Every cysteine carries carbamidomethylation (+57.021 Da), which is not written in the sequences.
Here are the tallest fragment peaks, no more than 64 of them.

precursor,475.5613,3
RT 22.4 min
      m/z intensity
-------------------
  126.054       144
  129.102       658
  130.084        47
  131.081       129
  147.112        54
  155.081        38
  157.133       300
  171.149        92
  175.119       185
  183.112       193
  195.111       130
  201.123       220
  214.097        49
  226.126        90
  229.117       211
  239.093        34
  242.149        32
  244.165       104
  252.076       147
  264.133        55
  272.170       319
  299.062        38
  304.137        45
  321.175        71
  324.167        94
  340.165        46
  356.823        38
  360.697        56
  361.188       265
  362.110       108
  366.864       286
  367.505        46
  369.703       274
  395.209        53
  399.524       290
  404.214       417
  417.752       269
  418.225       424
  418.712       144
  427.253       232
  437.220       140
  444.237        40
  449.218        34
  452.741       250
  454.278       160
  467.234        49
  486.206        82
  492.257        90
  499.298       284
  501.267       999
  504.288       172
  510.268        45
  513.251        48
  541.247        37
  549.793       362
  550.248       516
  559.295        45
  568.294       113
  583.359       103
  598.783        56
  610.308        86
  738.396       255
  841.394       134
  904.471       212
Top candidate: LDPPPS[+79.9663]PHSNRK
How sure: 99%
Other possibilities: nothing close
Modified residues: phosphorylation on S6
Intensity explained: 53%
Cleavages seen: 6 of 11
Source protein: Arf-GAP with GTPase, ANK repeat and PH domain-containing protein 3 (AGAP3, Q96P47)
Measured neutral mass: 1423.662 Da
Order not shown by the fragments: L1-D2, P4-S6, S9-R11
Labelled peaks: {"129.102": "y1-H2O", "130.084": "y1-NH3", "147.112": "y1", "195.111": "internal PP", "201.123": "a2", "229.117": "b2", "321.175": "y5++", "360.697": "y6-H2O++", "361.188": "y6-NH3++", "362.110": "internal PPS[+79.9663]", "369.703": "y6++", "399.524": "y10+++", "404.214": "y7-H3PO4++", "452.741": "y8-H3PO4++", "501.267": "y9-H3PO4++", "504.288": "y4", "541.247": "y9-H2O++", "549.793": "y10-H3PO4++", "550.248": "y9++", "598.783": "y10++", "738.396": "y6", "904.471": "y8-H3PO4"}

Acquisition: The sample was prepared from Homo sapiens. The sample: material: cancer cell line. Proteins were subjected to digestion with trypsin. Source instrument: Q Exactive Plus.